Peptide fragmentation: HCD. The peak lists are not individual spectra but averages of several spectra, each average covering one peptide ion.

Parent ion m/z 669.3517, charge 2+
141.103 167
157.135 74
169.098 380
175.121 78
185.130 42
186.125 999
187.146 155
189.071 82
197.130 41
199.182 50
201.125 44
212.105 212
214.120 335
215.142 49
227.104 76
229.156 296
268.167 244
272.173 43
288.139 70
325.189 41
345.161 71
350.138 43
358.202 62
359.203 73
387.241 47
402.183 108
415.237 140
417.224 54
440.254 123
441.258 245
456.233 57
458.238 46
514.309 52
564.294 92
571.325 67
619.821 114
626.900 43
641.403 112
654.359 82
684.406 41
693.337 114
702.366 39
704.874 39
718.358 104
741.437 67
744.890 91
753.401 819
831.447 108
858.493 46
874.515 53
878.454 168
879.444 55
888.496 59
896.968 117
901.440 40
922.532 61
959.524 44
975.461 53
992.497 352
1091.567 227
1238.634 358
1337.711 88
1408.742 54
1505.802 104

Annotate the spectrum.
y1 (175.12), y4 (417.22), y5 (564.29), y6 (693.34), y8 (878.45), y9 (992.50), y10 (1091.57), y11 (1238.63), y11²⁺ (619.82), precursor (1337.71), y8 M+1 (879.44)

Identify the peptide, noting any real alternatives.
VFVNGKEFGQGR (confidence 99%)

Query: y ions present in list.
y1, y4, y5, y6, y8, y9, y10 and y11.

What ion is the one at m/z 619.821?
The peak at m/z 619.821 is assigned to y11²⁺, which represents the last 11 residues (FVNGKEFGQGR), charge 2+.